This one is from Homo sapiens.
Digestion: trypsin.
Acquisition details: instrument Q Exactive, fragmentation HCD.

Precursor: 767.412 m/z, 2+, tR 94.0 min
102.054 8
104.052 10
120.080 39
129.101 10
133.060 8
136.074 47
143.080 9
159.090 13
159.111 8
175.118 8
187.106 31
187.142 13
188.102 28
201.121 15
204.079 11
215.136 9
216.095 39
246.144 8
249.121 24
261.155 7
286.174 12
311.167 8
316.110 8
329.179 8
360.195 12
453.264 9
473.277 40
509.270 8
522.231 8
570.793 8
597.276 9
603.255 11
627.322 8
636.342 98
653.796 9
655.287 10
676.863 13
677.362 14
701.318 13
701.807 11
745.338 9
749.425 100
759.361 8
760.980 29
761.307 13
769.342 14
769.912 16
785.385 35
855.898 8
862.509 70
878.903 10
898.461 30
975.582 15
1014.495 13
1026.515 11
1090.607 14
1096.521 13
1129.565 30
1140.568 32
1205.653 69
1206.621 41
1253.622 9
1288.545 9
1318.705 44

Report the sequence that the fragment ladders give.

For the precursor at m/z 767.412 in charge state 2+, the neutral mass is 1532.809 Da.

y series | from C-terminus | start H2O + H+ (19.018):
y1 175.118: +156.100 = R
y3 360.195: +185.077 = a gap (could be A + N, or G + Q, in either order)
y4 473.277: +113.082 = L/I
y5 636.342: +163.065 = Y
y6 749.425: +113.083 = L/I
y7 862.509: +113.084 = L/I
y8 975.582: +113.073 = L/I
y9 1090.607: +115.025 = D
y10 1205.653: +115.046 = D
Taking the last y ion from MH+ leaves 328.16 = a stretch of undetermined residues

Starting from a proton (1.007), the b series reads from the N-terminus:
b2 216.095: +215.088 = a gap (could be N + T, or Q + S, in either order)
b3 329.179: +113.084 = L/I
b? 785.385: +456.206 = a stretch of undetermined residues

The steps fix [215.088 Da]LDDLLLYL[185.077 Da]R, where a mass stands for residues that they leave open. Each L may be isoleucine.

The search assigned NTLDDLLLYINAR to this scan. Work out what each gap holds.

NT accounts for the 215.088 gap (calc. 215.091).
NA accounts for the 185.077 gap (calc. 185.080).
Whole peptide: calculated 1532.820 Da, measured 1532.809.

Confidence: 99%
Annotated peaks:
136.07,imm(Y)
175.12,y1
187.14,internal-TL-CO
188.10,a2
215.14,internal-TL
216.10,b2
311.17,b3-H2O
329.18,b3
360.20,y3
473.28,y4
636.34,y5
655.29,b6-NH3
749.43,y6
785.39,b7
862.51,y7
975.58,y8
1090.61,y9
1205.65,y10
1318.71,y11